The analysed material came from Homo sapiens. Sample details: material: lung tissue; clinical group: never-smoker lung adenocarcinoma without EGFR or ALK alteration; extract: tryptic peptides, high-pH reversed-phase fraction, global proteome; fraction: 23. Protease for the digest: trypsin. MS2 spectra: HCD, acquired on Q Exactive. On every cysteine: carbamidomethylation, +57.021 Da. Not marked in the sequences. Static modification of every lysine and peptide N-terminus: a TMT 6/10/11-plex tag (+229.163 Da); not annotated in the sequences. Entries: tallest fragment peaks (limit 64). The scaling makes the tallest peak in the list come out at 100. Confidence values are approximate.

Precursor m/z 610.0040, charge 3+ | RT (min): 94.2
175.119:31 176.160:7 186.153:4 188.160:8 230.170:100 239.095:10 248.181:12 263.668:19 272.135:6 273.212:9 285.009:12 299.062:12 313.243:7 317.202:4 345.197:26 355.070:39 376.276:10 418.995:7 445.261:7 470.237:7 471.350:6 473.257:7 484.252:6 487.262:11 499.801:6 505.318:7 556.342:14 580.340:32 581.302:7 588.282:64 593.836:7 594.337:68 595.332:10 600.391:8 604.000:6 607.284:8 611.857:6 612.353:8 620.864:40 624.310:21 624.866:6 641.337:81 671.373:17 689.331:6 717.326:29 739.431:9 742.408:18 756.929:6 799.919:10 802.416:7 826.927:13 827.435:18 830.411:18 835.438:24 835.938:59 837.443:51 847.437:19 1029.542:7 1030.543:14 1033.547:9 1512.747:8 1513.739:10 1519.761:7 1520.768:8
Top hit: DQDELKPGPTNR, firm
Modifications: only the fixed ones | Chemical formula: C72[13C]8H132N20[15N]2O26 | Theoretical neutral mass: 1826.9892 Da | Precursor mass error: +0.5 ppm | Explained intensity: 55% | Bonds covered: 8 of 11
Fragment matches: 175.119 is y1, 230.170 is intact tag, 272.135 is y2-NH3, 317.202 is a1, 345.197 is b1, 445.261 is a2, 470.237 is y4-NH3, 471.350 is int. LK, 473.257 is b2, 487.262 is y4, 499.801 is y7++, 556.342 is y8++, 588.282 is b3, 594.337 is b6++, 600.391 is int. ELK, 604.000 is p-H2O+++, 611.857 is y9-H2O++, 612.353 is y9-NH3++, 620.864 is y9++, 624.310 is y6-NH3, 641.337 is y6, 671.373 is b8++, 689.331 is a4, 717.326 is b4, 742.408 is y11++, 802.416 is a5, 830.411 is b5